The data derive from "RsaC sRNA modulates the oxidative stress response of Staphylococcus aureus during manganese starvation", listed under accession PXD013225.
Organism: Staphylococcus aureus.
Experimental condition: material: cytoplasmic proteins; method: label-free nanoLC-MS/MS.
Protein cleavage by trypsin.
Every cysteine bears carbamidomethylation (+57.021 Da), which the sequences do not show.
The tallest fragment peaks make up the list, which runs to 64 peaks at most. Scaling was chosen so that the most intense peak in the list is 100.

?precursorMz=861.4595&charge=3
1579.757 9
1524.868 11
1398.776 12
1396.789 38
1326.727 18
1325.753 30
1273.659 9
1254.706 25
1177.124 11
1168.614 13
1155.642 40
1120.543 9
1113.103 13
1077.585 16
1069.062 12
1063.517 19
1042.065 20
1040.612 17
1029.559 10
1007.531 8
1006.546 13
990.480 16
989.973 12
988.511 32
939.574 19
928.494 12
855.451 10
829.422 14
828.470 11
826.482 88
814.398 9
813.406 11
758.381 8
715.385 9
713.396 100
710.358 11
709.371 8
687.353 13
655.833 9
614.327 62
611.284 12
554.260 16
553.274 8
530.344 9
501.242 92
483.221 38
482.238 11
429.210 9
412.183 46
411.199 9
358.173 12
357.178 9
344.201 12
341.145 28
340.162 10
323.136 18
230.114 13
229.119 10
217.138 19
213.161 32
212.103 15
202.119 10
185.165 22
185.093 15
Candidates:
- QTQAAAGVEAMKAAVDTLIVIPNDR [secure]
Modified residues: none
Precursor error: +1.3 ppm
Intensity explained: 76%
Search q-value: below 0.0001
Neutral mass: 2581.357 Da
Peaks accounted for:
- 185.165: internal-IV-CO
- 202.119: a2
- 212.103: b2-H2O
- 213.161: internal-IV
- 229.119: internal-VE
- 230.114: b2
- 340.162: b3-H2O
- 341.145: b3-NH3
- 357.178: internal-AGVE
- 358.173: b3
- 411.199: b4-H2O
- 412.183: b4-NH3
- 429.210: b4
- 482.238: b5-H2O
- 483.221: b5-NH3
- 501.242: y4
- 553.274: b6-H2O
- 554.260: b6-NH3
- 611.284: b7-NH3
- 614.327: y5
- 655.833: b14-H2O^2
- 709.371: b8-H2O
- 713.396: y6
- 813.406: b17-H2O^2
- 826.482: y7
- 828.470: y15^2
- 855.451: prec-H2O^3
- 928.494: y17^2
- 1006.546: y19^2
- 1040.612: y9
- 1042.065: y20^2
- 1069.062: y21-NH3^2
- 1077.585: y21^2
- 1113.103: y22^2
- 1155.642: y10
- 1168.614: y23-NH3^2
- 1177.124: y23^2
- 1254.706: y11
- 1325.753: y12
- 1396.789: y13
- 1524.868: y14